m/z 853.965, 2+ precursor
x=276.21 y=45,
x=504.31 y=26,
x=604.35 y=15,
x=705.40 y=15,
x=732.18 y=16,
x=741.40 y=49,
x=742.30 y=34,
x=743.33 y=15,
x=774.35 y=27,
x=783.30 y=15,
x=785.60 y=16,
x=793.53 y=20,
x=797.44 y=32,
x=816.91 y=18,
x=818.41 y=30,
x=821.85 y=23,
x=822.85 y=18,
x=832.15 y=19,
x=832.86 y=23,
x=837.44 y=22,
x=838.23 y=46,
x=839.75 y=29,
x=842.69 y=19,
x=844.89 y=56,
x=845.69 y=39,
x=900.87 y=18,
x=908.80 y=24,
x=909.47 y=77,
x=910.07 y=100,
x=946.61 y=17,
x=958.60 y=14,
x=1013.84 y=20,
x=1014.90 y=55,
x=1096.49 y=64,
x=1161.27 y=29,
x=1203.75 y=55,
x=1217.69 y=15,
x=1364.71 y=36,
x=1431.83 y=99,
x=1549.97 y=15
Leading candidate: [TMT6plex]-LFNTIQAADIDTR, very high
Calculated monoisotopic mass: 1705.9202 Da
Intensity explained: 31%
Species: Rattus norvegicus
Precursor neutral mass: 1705.915 Da
Peptide ends: one end was not made by the enzyme
Residues whose order the peaks leave open: A7-D9, I10-D11, T12-R13
Peak labels:
1431.83  b11
844.89  precursor-H2O++
1203.75  b9
276.21  y2
1364.71  y12
818.41  b5
504.31  y4
946.61  b6
1217.69  y11
604.35  b3
705.40  b4

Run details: Biological source: Rattus norvegicus. Experimental condition: strain: Han Wistar (RjHan:WI); time: 12 weeks on diet; diet: CDAA and CSAA animals mixed in one TMT plex. Proteins were proteolysed with trypsin. Mass spectrometer: Orbitrap Fusion Lumos. Fragmentation method: CID. Fragment m/z values are accurate only to about 0.5.